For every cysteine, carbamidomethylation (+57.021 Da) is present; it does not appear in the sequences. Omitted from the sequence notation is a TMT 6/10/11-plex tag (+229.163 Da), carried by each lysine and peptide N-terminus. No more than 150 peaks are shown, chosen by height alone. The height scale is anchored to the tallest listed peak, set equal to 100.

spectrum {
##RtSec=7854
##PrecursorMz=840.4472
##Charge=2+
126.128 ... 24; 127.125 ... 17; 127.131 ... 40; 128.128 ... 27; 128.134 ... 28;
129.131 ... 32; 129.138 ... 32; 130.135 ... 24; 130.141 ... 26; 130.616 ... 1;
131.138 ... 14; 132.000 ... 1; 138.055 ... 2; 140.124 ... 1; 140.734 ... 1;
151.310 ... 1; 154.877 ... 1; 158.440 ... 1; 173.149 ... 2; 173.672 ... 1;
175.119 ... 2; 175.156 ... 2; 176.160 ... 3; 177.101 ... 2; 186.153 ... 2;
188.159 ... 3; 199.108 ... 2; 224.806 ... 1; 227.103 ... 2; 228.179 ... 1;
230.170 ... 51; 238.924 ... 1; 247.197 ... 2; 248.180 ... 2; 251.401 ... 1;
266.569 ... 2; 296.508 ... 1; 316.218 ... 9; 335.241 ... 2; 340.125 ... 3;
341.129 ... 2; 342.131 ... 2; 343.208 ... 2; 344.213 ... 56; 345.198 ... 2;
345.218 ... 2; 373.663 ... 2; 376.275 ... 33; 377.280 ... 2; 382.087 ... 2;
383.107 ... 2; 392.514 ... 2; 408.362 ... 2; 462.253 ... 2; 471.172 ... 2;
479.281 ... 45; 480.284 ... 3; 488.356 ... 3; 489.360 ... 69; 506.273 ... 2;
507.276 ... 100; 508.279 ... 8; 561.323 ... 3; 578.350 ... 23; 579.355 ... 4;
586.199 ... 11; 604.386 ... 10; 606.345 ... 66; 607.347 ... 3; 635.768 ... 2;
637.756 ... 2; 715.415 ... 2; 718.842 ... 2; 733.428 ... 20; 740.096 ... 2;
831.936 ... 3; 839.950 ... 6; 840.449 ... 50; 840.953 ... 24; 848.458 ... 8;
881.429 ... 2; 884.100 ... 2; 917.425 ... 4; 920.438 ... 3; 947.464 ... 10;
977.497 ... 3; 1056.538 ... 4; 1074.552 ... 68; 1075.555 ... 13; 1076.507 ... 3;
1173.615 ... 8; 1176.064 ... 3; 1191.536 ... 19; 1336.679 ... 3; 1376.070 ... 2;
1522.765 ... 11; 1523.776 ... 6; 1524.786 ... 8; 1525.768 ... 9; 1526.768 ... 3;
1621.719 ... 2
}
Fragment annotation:
376.28 → y1+
489.36 → y2+
604.39 → y3+
733.43 → y4+
848.46 → y5+
977.50 → y6+
1074.55 → y7+
1173.62 → y8+
1336.68 → y9+
344.21 → b1+
507.28 → b2+
606.35 → b3+
947.46 → b6+
1076.51 → b7+
1191.54 → b8+
715.42 → y4-H2O+
1056.54 → y7-H2O+
316.22 → a1+
479.28 → a2+
578.35 → a3+
831.94 → parent-NH3++
840.45 → parent++
199.11 → int PE-CO
227.10 → int PE
342.13 → int PED
471.17 → int PEDE
586.20 → int PEDED
230.17 → tag ion
126.13 → tag reporter
127.13 → tag reporter
127.13 → tag reporter
128.13 → tag reporter
128.13 → tag reporter
129.13 → tag reporter
129.14 → tag reporter
130.14 → tag reporter
130.14 → tag reporter
131.14 → tag reporter
345.22 → b1+ 13C
377.28 → y1+ 13C
480.28 → a2+ 13C
508.28 → b2+ 13C
579.36 → a3+ 13C
607.35 → b3+ 13C
840.95 → parent++ 13C
1075.56 → y7+ 13C
Likeliest peptide: NYVPEDEDLK
Est. probability: 0.99
Share of listed intensity explained: 88%
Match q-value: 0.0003
Species: Homo sapiens
Order taken from the database: none

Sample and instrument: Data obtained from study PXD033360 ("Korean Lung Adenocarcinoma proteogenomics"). organism=Homo sapiens. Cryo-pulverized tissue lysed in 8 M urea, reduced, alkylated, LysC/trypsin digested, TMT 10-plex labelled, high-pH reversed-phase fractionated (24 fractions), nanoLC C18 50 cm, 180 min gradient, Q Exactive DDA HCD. The sample: material: lung tissue; clinical group: never-smoker lung adenocarcinoma without EGFR or ALK alteration; extract: tryptic peptides, high-pH reversed-phase fraction, global proteome; fraction: 14. Peptides were produced with trypsin as the protease. Note that the data were acquired on Q Exactive with HCD fragmentation.